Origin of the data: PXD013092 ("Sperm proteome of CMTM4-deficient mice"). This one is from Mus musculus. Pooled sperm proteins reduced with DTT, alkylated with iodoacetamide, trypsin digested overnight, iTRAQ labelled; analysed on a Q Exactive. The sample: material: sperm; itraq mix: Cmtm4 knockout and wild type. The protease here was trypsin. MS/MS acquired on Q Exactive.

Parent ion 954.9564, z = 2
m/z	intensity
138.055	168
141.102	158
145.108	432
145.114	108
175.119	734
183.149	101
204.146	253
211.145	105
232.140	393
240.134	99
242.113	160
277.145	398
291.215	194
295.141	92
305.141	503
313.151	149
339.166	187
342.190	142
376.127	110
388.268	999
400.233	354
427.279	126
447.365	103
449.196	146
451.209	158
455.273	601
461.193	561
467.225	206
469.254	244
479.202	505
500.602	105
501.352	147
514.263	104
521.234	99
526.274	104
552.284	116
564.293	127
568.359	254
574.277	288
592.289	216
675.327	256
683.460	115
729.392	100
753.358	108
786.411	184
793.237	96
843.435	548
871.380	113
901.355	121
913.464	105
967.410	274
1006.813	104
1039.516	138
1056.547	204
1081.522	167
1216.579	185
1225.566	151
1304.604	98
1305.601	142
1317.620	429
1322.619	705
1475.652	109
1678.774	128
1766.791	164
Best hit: (itraq4)-C(cam)SSITC(cam)NVGGPTNLER
Confidence: 0.99
PTMs: an iTRAQ 4-plex tag on the N-terminus, carbamidomethylation on C1 and carbamidomethylation on C6 | Molecular formula: C73[13C]3H129N24[15N]O28S2 | Monoisotopic mass: 1907.8951 Da | Share of listed intensity explained: 46% | Backbone bonds with an ion: 10 of 15 | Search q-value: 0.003 | Protein: Glycosylphosphatidylinositol anchored molecule like 2 (Gml2, G5E8L7) | Position in protein: 123-138 | Species: Mus musculus | Peptide ends: one end was not made by the enzyme
Annotated peaks:
138.055	168	n/a
141.102	158	n/a
145.108	432	whole tag
145.114	108	n/a
175.119	734	y1
183.149	101	n/a
204.146	253	n/a
211.145	105	n/a
232.140	393	n/a
240.134	99	n/a
242.113	160	n/a
277.145	398	a1
291.215	194	n/a
295.141	92	internal PTN-H2O
305.141	503	b1
313.151	149	internal PTN
339.166	187	n/a
342.190	142	n/a
376.127	110	internal TC(cam)N
388.268	999	n/a
400.233	354	n/a
427.279	126	n/a
447.365	103	n/a
449.196	146	n/a
451.209	158	a3
455.273	601	n/a
461.193	561	b3-H2O
467.225	206	n/a
469.254	244	n/a
479.202	505	b3
500.602	105	n/a
501.352	147	n/a
514.263	104	y4-NH3
521.234	99	n/a
526.274	104	n/a
552.284	116	n/a
564.293	127	a4
568.359	254	n/a
574.277	288	b4-H2O
592.289	216	b4
675.327	256	b5-H2O
683.460	115	n/a
729.392	100	y6
753.358	108	n/a
786.411	184	y7
793.237	96	n/a
843.435	548	y8
871.380	113	n/a
901.355	121	n/a
913.464	105	n/a
967.410	274	b7
1006.813	104	n/a
1039.516	138	y10-NH3
1056.547	204	y10
1081.522	167	n/a
1216.579	185	y11
1225.566	151	n/a
1304.604	98	n/a
1305.601	142	n/a
1317.620	429	y12
1322.619	705	n/a
1475.652	109	b13-NH3
1678.774	128	n/a
1766.791	164	n/a